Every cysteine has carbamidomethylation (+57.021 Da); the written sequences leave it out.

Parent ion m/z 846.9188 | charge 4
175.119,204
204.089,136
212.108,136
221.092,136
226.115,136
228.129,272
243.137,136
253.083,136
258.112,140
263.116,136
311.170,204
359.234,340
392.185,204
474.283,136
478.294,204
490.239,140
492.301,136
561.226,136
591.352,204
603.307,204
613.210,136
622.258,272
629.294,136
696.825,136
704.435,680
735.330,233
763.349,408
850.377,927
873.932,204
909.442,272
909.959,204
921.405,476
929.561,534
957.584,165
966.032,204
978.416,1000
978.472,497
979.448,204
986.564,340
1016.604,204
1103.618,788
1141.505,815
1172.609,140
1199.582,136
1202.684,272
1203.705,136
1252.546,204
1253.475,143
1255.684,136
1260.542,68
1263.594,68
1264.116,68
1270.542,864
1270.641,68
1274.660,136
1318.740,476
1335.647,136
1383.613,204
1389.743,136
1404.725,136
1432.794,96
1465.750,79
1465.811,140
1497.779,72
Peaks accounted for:
ion	m/z
y9	978.42
y7	850.38
y11	1270.54
y10	1141.51
b7	704.44
y8	921.41
y6	763.35
y3	359.23
b11	986.56
b19^2	909.44
y1	175.12
b6	591.35
y5	603.31
b18^2	873.93
y11-H2O	1252.55
y12	1383.61
internal YG	221.09
Ranking:
  VLGAHIIGPGAGEM[+15.9949]INEAALALEYGASCEDIAR: strong
Modifications: oxidation on M14
Chemical formula: C145H234N40O49S2
Calculated mass: 3383.6490 Da
Precursor error: -0.9 ppm
Backbone bonds with an ion: 15 of 32
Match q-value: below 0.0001
Precursor neutral mass: 3383.646 Da
Order not shown by the fragments: V1-I6, G8-A11, G12-A18, L20-A21, E29-D30, I31-A32

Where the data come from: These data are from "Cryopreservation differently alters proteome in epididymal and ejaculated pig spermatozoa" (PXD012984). The sample under study is from Sus scrofa domesticus. Digestion was done with trypsin. Recorded on TripleTOF 5600.